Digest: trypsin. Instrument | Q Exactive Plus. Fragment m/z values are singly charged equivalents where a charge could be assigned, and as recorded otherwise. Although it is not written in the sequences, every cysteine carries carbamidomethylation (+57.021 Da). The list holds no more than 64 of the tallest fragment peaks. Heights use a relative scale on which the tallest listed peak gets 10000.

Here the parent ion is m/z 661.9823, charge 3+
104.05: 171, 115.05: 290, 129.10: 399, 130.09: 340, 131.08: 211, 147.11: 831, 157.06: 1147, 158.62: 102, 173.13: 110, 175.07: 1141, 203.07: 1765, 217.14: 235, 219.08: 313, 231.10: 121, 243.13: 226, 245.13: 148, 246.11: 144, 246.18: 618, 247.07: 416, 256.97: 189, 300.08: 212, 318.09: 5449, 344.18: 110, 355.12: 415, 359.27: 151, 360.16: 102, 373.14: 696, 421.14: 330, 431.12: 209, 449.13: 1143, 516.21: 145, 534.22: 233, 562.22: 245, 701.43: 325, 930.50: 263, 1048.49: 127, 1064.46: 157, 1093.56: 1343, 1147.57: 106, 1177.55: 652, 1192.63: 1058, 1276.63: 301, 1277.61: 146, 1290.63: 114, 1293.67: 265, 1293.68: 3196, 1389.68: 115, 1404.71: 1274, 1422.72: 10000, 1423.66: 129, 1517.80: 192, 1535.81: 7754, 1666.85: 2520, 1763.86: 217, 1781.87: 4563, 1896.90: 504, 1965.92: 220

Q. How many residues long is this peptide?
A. Peptide length = 17 residues.

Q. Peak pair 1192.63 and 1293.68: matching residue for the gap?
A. The gap equals 101.05 and corresponds to threonine (T), which has a residue mass of 101.05.

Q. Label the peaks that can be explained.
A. 147.11 -> y1 +K; 246.18 -> y2 +V; 359.27 -> y3 +I; 701.43 -> y6 +RGE; 930.50 -> y8 +ND; 1093.56 -> y9 +Y; 1192.63 -> y10 +V; 1293.68 -> y11 +T; 1422.72 -> y12 +E; 1535.81 -> y13 +I; 1666.85 -> y14 +M; 1781.87 -> y15 +D; 1896.90 -> y16 +D; 203.07 -> b2 +SD; 318.09 -> b3 +D; 449.13 -> b4 +M; 562.22 -> b5 +I; 129.10 -> y1-H2O; 130.09 -> y1-NH3; 1404.71 -> y12-H2O; 1517.80 -> y13-H2O; 1763.86 -> y15-H2O; 300.08 -> b3-H2O; 431.12 -> b4-H2O; 175.07 -> a2; 421.14 -> a4; 534.22 -> a5; 217.14 -> MI-CO internal; 219.08 -> DM-CO internal; 231.10 -> ET internal; 243.13 -> IE internal; 245.13 -> MI internal; 247.07 -> DM internal; 344.18 -> IET internal; 360.16 -> DMI internal; 104.05 -> M immonium

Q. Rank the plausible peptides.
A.
1. SDDMIETVYNDRGEIVK: confident

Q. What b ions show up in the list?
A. b2, b3, b4 and b5.

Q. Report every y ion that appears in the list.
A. y1, y2, y3, y6, y8, y9, y10, y11, y12, y13, y14, y15 and y16.

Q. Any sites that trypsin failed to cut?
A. The missed-cleavage count is 1, with no cut after R12.

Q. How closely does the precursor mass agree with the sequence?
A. Referenced to the computed m/z of 661.9825, the error is -0.2 ppm.